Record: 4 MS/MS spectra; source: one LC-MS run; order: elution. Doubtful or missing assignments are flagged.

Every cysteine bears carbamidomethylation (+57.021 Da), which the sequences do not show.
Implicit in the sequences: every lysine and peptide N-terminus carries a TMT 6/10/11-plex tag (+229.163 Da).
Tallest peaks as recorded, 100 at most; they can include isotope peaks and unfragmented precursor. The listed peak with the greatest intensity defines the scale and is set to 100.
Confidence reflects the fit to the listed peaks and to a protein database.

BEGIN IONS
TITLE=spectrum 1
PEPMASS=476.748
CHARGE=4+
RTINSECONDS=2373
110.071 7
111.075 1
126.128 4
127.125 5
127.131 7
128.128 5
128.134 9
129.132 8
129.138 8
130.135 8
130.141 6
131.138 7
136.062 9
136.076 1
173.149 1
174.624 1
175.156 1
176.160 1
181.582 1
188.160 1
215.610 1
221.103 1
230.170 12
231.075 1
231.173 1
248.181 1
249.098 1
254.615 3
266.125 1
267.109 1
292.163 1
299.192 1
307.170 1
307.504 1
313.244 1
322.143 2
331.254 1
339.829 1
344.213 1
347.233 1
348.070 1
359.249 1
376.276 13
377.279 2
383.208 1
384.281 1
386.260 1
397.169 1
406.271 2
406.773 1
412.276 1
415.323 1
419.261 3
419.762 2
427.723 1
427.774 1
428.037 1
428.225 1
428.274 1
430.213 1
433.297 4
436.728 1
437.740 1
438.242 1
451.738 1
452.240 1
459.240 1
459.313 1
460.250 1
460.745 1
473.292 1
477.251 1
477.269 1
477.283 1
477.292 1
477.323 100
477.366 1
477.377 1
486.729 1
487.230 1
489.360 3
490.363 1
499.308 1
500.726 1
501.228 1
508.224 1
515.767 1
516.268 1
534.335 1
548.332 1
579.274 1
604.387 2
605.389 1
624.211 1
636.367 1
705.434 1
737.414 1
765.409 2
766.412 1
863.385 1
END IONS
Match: S(ph)ISHEHQATDLK
Estimated probability: 99%
Elemental formula: C73[13C]8H133N20[15N]2O28P
Annotation:
immonium H	110.071
immonium H iso1	111.075
reporter ion	126.128
reporter ion	127.125
reporter ion	127.131
reporter ion	128.128
reporter ion	128.134
reporter ion	129.132
reporter ion	129.138
reporter ion	130.135
reporter ion	130.141
reporter ion	131.138
tag ion	230.170
tag ion iso1	231.173
y(4)-H2O++	344.213
y(1)-NH3	359.249
y(1)	376.276
y(1) iso1	377.279
b(5)-H3PO4++	383.208
b(1)	397.169
b(2)-H3PO4	412.276
b(6)-H3PO4++	451.738
b(6)-H3PO4++ iso1	452.240
y(2)	489.360
y(2) iso1	490.363
b(3)-H3PO4	499.308
b(6)++	500.726
b(6)++ iso1	501.228
b(7)-H3PO4++	515.767
b(7)-H3PO4++ iso1	516.268
b(3)-H2O	579.274
y(3)	604.387
y(3) iso1	605.389
b(4)-H3PO4	636.367
y(4)	705.434
b(5)-H3PO4	765.409
b(5)-H3PO4 iso1	766.412
b(5)	863.385

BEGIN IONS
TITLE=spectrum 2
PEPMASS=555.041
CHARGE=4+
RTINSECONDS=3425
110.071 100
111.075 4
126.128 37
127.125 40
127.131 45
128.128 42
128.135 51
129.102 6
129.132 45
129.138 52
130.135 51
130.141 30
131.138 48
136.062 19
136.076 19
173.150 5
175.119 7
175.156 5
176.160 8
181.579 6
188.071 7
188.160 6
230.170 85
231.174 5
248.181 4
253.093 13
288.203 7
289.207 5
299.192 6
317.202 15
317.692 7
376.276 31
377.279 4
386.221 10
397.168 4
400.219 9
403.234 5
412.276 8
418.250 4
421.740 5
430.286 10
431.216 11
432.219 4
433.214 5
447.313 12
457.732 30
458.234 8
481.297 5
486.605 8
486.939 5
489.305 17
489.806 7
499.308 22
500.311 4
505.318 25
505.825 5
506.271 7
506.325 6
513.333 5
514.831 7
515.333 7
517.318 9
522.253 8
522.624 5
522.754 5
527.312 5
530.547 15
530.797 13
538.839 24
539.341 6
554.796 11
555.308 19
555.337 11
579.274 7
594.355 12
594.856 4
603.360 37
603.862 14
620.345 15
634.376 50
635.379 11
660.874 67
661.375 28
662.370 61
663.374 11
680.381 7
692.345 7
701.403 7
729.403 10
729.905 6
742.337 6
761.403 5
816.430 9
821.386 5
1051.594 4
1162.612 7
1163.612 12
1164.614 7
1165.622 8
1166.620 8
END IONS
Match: SLS(ph)YHDEVKDEK
Estimated probability: 75%
Other contenders: S(ph)LSYHDEVKDEK (prob. 25%)
Same sequence; the site is what is uncertain.
Annotation for the leading candidate:
immonium H	110.071
immonium H iso1	111.075
reporter ion	126.128
reporter ion	127.125
reporter ion	127.131
reporter ion	128.128
reporter ion	128.135
reporter ion	129.132
reporter ion	129.138
reporter ion	130.135
reporter ion	130.141
reporter ion	131.138
immonium Y	136.076
tag ion	230.170
tag ion iso1	231.174
internal HD	253.093
b(1)	317.202
y(1)	376.276
y(1) iso1	377.279
b(5)-H3PO4++	400.219
b(2)-H2O	412.276
b(2)	430.286
b(6)-H3PO4++	457.732
b(6)-H3PO4++ iso1	458.234
y(8)+++	486.605
y(8)+++ iso1	486.939
y(4)++	489.305
y(4)++ iso1	489.806
b(3)-H3PO4	499.308
b(3)-H3PO4 iso1	500.311
y(2)	505.318
y(2) iso1	506.325
b(7)-H3PO4++	522.253
b(7)-H3PO4++ iso1	522.754
parent-H3PO4++++	530.547
parent-H3PO4++++ iso1	530.797
y(5)++	538.839
y(5)++ iso1	539.341
b(3)-H2O	579.274
y(6)-H2O++	594.355
y(6)-H2O++ iso1	594.856
y(6)++	603.360
y(6)++ iso1	603.862
y(3)	620.345
y(7)++	660.874
y(7)++ iso1	661.375
b(4)-H3PO4	662.370
b(4)-H3PO4 iso1	663.374
internal DEVK	701.403
y(8)++	729.403
y(8)++ iso1	729.905
b(4)-H2O	742.337

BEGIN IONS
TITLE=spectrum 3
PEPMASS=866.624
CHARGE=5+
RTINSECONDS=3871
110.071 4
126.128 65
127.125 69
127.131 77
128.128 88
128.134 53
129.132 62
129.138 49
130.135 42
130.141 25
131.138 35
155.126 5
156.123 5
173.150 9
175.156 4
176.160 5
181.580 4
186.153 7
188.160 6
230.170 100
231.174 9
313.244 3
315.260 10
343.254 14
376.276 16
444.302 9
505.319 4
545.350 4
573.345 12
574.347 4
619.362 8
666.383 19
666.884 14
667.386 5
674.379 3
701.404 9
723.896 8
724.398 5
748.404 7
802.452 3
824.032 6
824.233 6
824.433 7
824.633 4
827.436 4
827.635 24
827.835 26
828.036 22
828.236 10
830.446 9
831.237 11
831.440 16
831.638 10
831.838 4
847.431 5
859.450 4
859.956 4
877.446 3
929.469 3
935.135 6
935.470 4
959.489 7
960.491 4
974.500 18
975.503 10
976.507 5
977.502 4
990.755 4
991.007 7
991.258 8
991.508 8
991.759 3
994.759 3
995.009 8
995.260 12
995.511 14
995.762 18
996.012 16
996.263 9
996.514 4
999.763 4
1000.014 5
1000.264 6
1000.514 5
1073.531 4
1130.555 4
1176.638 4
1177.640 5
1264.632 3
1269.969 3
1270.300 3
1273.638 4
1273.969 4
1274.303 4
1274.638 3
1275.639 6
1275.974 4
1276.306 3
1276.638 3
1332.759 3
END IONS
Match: LTEQEENGTKES(ph)S(ph)EETKDDKPEENEK
Estimated probability: 40%
Other contenders: LTEQEENGTKESS(ph)EET(ph)KDDKPEENEK (prob. 35%); LTEQEENGTKES(ph)SEET(ph)KDDKPEENEK (prob. 25%)
Same sequence; the site is what is uncertain.
Annotation for the leading candidate:
reporter ion	126.128
reporter ion	127.125
reporter ion	127.131
reporter ion	128.128
reporter ion	128.134
reporter ion	129.132
reporter ion	129.138
reporter ion	130.135
reporter ion	130.141
reporter ion	131.138
tag ion	230.170
tag ion iso1	231.174
a(1)	315.260
b(1)	343.254
y(1)	376.276
b(2)	444.302
y(2)	505.319
a(3)	545.350
b(3)	573.345
b(3) iso1	574.347
y(3)	619.362
y(7)++	666.383
y(7)++ iso1	666.884
y(7)++ iso2	667.386
b(4)	701.404
y(8)++	723.896
y(8)++ iso1	724.398
y(4)	748.404
a(5)	802.452
b(5)	830.446
b(11)++	859.450
b(11)++ iso1	859.956
y(5)	877.446
b(6)	959.489
b(6) iso1	960.491
y(6)	974.500
y(6) iso1	975.503
y(6) iso2	976.507
y(6) iso3	977.502
b(7)	1073.531
b(8)	1130.555

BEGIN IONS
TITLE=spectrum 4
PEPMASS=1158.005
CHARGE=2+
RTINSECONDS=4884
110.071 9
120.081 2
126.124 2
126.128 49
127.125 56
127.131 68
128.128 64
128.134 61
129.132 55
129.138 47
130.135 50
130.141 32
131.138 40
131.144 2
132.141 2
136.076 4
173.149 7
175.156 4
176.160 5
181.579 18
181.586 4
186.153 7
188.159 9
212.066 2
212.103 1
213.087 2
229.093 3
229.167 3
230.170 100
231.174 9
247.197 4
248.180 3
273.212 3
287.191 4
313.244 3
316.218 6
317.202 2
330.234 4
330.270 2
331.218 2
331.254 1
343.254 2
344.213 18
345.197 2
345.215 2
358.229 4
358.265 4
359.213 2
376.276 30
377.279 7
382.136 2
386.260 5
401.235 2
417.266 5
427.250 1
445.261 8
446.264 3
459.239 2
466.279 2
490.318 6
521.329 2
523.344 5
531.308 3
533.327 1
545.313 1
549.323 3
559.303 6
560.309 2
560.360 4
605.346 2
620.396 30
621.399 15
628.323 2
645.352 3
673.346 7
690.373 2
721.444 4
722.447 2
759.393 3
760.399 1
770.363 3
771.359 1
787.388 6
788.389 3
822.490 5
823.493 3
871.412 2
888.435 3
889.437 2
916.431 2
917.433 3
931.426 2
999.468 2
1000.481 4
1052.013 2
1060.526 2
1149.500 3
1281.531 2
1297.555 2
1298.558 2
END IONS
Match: NTNNNET(ph)S(ph)NDTTPFK
Estimated probability: 98%
Elemental formula: C84[13C]8H147N23[15N]2O40P2
Annotation:
immonium F	120.081
reporter ion	126.124
reporter ion	126.128
reporter ion	127.125
reporter ion	127.131
reporter ion	128.128
reporter ion	128.134
reporter ion	129.132
reporter ion	129.138
reporter ion	130.135
reporter ion	130.141
reporter ion	131.138
reporter ion	131.144
reporter ion iso1	132.141
tag ion	230.170
tag ion iso1	231.174
a(1)	316.218
b(1)	344.213
b(1) iso1	345.215
y(1)-H2O	358.265
y(1)	376.276
y(1) iso1	377.279
a(2)	417.266
b(2)-H2O	427.250
b(2)	445.261
b(2) iso1	446.264
y(2)	523.344
a(3)	531.308
b(3)	559.303
b(3) iso1	560.309
y(3)	620.396
y(3) iso1	621.399
a(4)	645.352
b(4)	673.346
y(4)	721.444
y(4) iso1	722.447
a(5)	759.393
a(5) iso1	760.399
b(5)-NH3	770.363
b(5)	787.388
b(5) iso1	788.389
y(5)	822.490
y(5) iso1	823.493
a(6)	888.435
a(6) iso1	889.437
b(6)	916.431
b(7)-H3PO4	999.468

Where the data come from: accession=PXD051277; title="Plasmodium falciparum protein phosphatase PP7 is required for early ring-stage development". Taxon: Plasmodium falciparum 3D7. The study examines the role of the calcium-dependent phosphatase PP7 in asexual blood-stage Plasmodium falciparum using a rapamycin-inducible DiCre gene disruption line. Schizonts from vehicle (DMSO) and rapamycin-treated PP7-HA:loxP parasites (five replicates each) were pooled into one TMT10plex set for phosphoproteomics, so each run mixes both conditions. Recorded for this sample: strain: 3D7 DiCre PP7-HA:loxP; material: schizonts (saponin-lysed parasite pellet); medium: RPMI 1640 with Albumax II in human erythrocytes; extract: SMOAC phosphopeptide enrichment, basic reversed-phase fractionation; tmt channels: vehicle (DMSO) vs rapamycin-induced PP7 disruption, 5 each; fraction: fraction 4. Protein digestion was performed with trypsin. Note that the data were acquired on Orbitrap Eclipse with HCD fragmentation.